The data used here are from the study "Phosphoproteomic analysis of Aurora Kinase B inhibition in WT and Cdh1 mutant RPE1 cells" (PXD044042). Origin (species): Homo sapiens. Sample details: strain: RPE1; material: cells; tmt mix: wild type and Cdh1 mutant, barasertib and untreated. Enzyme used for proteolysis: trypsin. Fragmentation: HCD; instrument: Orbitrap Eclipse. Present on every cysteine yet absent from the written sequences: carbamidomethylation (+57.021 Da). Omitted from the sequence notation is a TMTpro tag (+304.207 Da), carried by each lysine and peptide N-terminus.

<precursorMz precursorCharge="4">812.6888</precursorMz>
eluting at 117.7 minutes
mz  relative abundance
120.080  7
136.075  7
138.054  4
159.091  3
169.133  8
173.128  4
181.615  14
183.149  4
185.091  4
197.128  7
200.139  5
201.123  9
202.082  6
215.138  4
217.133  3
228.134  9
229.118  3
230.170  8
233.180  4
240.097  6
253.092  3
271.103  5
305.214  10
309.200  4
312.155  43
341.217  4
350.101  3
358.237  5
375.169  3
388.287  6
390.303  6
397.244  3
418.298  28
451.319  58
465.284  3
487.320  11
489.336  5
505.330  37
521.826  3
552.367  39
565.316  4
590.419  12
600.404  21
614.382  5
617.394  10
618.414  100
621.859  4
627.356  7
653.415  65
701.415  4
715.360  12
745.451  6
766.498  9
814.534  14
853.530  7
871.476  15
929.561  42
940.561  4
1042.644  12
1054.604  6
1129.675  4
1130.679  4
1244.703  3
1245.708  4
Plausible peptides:
* ISIPVDISDSDM[Oxidation]M[Oxidation]LNIINSSITTK	0.99
PTMs: oxidation on M12 and oxidation on M13
Formula: C127[13C]14H241N29[15N]4O48S2
Monoisotopic mass: 3246.7224 Da
Precursor mass error: +1.1 ppm
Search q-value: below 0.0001
Protein match: T-complex protein 1 subunit gamma (CCT3, P49368)
Location: 140-163
Order taken from the database: P4-V5, S10-I17
Fragment matches: 169.13 is int(PV-CO); 173.13 is int(SI-CO); 197.13 is int(PV); 200.14 is int(LN-CO); 201.12 is int(SI); 202.08 is int(NS); 215.14 is int(IT); 228.13 is int(LN); 229.12 is int(DI); 305.21 is cleaved tag; 312.16 is int(PVD); 341.22 is int(LNI); 350.10 is int(SDM[Oxidation]); 375.17 is int(M[Oxidation]LN); 390.30 is a1; 397.24 is int(SIPV); 418.30 is b1; 451.32 is y1; 487.32 is b2-H2O; 505.33 is b2; 552.37 is y2; 590.42 is a3; 600.40 is b3-H2O; 618.41 is b3; 653.42 is y3; 745.45 is y11-H2O^2+; 766.50 is y4; 814.53 is b5; 853.53 is y5; 929.56 is b6; 940.56 is y6; 1042.64 is b7; 1054.60 is y7; 1129.68 is b8; 1130.68 is b8 isotope; 1244.70 is b9; 1245.71 is b9 isotope